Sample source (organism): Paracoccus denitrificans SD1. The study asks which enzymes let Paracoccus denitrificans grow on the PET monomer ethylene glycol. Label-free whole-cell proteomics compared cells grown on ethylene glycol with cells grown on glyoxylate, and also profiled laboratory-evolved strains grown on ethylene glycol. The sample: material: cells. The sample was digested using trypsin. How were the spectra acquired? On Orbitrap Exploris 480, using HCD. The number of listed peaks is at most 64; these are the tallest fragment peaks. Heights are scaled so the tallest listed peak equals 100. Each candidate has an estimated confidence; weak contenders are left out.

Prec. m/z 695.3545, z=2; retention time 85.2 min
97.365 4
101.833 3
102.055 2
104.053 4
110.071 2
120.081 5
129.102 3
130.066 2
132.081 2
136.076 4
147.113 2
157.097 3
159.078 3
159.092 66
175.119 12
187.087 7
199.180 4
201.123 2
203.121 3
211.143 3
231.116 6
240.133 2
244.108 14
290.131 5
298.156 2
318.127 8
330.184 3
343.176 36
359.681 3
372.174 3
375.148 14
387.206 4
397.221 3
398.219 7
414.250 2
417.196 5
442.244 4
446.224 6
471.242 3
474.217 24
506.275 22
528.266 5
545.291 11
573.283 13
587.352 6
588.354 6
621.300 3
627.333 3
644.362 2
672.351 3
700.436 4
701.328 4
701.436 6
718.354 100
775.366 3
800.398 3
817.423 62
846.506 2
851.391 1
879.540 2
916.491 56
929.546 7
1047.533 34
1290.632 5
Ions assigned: 175.119 y1 | 506.275 y4 | 621.300 y5 | 718.354 y6 | 359.681 y6^2 | 817.423 y7 | 916.491 y8 | 1047.533 y9 | 1290.632 y11 | 157.097 b2 | 343.176 b3 | 474.217 b4 | 573.283 b5 | 672.351 b6 | 701.328 y6-NH3 | 800.398 y7-NH3 | 129.102 a2 | 446.224 a4 | 545.291 a5 | 644.362 a6 | 203.121 MV-CO internal | 231.116 MV internal | 244.108 GW internal | 290.131 WM-CO internal | 318.127 WM internal | 330.184 MVV internal | 375.148 GWM internal | 417.196 WMV internal | 104.053 Imm-M | 159.092 Imm-W
Interpretation: VGWMVVPDSMIR
Certainty: high
Mods: none
Molecular formula: C62H100N16O16S2
Theoretical neutral mass: 1388.6945 Da
Cleavages seen: 9 of 11
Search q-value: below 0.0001
Protein's organism: Paracoccus denitrificans
Precursor neutral mass: 1388.694 Da